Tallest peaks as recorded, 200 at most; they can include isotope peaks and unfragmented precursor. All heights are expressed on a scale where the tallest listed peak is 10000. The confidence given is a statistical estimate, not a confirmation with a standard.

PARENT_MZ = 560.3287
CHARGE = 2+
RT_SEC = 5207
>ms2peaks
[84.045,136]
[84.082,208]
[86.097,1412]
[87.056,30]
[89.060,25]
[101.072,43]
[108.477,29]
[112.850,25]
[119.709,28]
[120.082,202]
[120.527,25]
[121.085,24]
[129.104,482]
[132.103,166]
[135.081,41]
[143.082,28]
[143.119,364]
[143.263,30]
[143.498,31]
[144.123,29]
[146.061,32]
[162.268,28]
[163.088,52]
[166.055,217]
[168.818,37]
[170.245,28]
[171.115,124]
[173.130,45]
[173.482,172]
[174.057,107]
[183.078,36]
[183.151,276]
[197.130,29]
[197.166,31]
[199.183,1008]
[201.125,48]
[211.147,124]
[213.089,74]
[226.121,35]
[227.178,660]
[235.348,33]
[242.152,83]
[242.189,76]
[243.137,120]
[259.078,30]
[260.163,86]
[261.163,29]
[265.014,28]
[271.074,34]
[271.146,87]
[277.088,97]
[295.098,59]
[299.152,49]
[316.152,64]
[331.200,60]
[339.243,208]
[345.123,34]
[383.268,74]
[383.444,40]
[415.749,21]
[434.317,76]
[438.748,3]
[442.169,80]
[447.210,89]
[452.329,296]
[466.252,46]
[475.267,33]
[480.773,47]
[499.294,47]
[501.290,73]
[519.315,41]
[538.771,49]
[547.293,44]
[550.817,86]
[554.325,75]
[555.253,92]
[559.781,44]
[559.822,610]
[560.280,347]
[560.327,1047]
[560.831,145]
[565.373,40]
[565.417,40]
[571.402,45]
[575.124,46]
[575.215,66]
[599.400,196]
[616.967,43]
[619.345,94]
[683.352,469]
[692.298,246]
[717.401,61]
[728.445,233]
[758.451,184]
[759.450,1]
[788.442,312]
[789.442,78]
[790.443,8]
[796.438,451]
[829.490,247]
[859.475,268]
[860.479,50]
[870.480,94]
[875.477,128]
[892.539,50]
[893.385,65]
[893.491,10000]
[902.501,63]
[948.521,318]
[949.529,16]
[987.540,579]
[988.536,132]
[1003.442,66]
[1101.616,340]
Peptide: LIPLKIFEM[Oxidation]
Confidence: high
Other contenders: ILPIM[Oxidation]IYAGL - very low
PTMs: oxidation on M9 | Chemical formula: C54H90N10O13S | Share of listed intensity explained: 65% | Backbone bonds with an ion: 7 of 8 | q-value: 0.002 | Protein match: Cytochrome c oxidase subunit 2 (MT-CO2, P00403) | Position in protein: 213-221
Annotation (best match):
893.491	y7
86.097	imm L/I
199.183	a2
227.178	b2
683.352	y5
796.438	y6
452.329	internal-IPLK
183.151	internal-IP-CO
829.490	y7-CH4SO
728.445	internal-PLKIFE
166.055	y1
339.243	internal-PLK
84.082	imm K-NH3
120.082	imm F
599.400	internal-PLKIF
84.045	imm E-H2O
875.477	y7-H2O
211.147	internal-IP
277.088	y2-H2O
555.253	y4
442.169	y3
242.189	internal-LK
295.098	y2
565.417	b5
261.163	internal-IF
121.085	imm F 13C

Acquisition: The sample analysed here came from Homo sapiens. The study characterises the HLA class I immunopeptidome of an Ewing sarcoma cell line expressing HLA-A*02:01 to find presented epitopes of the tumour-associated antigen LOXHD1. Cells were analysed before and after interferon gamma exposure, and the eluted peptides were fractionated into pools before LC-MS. Experimental condition: run type: fraction series; strain: SK-N-MC expressing HLA-A*02:01; material: cells; health: Ewing sarcoma; treatment: untreated; extract: HLA class I peptides (bb7.2 immunoprecipitation); fraction: 8. Sample preparation did not include digestion with a protease. The mass spectrometer used for acquisition was Orbitrap Fusion.